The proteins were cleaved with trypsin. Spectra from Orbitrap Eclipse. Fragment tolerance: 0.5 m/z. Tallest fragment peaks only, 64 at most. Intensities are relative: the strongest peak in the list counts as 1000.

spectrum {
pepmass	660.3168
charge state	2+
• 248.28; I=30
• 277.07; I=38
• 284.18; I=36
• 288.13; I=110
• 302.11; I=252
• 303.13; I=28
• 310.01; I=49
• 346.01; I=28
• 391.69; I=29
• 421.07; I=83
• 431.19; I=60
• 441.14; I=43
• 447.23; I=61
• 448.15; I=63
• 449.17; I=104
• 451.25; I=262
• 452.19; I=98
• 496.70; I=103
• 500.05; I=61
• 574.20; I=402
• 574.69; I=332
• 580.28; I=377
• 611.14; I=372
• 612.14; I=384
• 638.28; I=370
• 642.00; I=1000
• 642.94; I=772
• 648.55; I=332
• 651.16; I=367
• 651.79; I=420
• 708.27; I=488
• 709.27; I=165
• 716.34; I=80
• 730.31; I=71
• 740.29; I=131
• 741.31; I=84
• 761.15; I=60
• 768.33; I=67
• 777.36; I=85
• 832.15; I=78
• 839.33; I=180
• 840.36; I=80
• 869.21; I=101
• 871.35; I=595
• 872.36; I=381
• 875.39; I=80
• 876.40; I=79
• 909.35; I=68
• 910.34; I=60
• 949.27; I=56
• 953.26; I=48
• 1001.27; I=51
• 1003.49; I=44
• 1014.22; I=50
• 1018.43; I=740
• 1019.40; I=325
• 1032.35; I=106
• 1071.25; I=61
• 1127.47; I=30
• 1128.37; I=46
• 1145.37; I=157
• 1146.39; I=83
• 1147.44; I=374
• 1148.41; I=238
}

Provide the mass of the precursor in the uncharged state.
That works out to 1318.619 Da: (m/z − 1.00728) × 2.

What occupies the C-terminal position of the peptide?
Arginine, R.

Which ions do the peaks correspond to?
y2 +LR	288.13
y3 +Y	451.25
y4 +E	580.28
y5 +Q	708.27
y6 +Y	871.35
y7 +F	1018.43
y8 +E	1147.44
y8++	574.20
b3 +TAE	302.11
b4 +F	449.17
b5 +Y	612.14
b6 +Q	740.29
b7 +E	869.21
b8 +Y	1032.35
b9 +L	1145.37
b3-H2O	284.18
b4-H2O	431.19
b9-H2O	1127.47
b9-NH3	1128.37
a4	421.07
precursor-H2O++	651.79
y3 isotope	452.19
y5 isotope	709.27
y6 isotope	872.36
y7 isotope	1019.40
b9 isotope	1146.39
y8 isotope	1148.41

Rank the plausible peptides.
{"TAEFYQEYLR": 0.99}

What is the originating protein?
General transcription and DNA repair factor IIH helicase/translocase subunit XPB/SSL2 (SSL2, Q00578), residues 562 to 571.

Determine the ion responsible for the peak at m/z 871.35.
The ion y6 gives the peak at m/z 871.35; it corresponds to the last 6 residues (YQEYLR), charge 1+.

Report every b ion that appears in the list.
b3, b4, b5, b6, b7, b8 and b9.